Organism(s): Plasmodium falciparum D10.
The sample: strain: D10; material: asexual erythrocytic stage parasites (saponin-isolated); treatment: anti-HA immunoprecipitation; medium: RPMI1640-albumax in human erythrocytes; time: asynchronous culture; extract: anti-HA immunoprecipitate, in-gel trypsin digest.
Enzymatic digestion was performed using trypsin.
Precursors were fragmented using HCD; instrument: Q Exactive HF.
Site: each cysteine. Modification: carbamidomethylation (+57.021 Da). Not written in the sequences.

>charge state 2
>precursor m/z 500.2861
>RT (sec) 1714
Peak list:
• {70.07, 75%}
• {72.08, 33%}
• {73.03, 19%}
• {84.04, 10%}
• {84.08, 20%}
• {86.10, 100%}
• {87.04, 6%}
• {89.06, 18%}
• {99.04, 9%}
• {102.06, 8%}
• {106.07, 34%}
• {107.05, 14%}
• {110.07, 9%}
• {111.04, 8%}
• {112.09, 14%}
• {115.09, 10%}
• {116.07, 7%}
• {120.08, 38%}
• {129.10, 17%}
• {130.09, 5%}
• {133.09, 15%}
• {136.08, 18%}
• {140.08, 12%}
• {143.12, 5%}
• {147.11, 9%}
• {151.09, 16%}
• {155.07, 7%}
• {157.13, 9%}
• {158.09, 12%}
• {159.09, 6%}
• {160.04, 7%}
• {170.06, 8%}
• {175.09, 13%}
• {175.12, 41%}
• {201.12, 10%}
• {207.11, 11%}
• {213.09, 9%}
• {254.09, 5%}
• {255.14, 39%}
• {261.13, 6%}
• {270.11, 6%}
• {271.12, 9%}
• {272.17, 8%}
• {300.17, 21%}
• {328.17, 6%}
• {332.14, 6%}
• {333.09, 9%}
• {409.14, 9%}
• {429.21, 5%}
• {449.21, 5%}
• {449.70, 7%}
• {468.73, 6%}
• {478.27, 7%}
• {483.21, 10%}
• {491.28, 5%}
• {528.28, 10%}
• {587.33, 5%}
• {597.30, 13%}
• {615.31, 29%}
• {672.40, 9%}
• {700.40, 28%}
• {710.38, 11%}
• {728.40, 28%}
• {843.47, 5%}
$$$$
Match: SLNNVISPR [50%]
Precursor neutral mass: 998.558 Da
Peak labels: 175.12 [y1 +R]; 272.17 [y2 +P]; 201.12 [b2 +SL]; 429.21 [b4 +NN]; 528.28 [b5 +V]; 728.40 [b7 +IS]; 158.09 [y1-NH3]; 255.14 [y2-NH3]; 710.38 [b7-H2O]; 700.40 [a7]; 491.28 [parent-H2O^2]; 328.17 [internal NNV]; 70.07 [imm P]; 72.08 [imm V]; 86.10 [imm L/I]; 112.09 [imm R-NH3]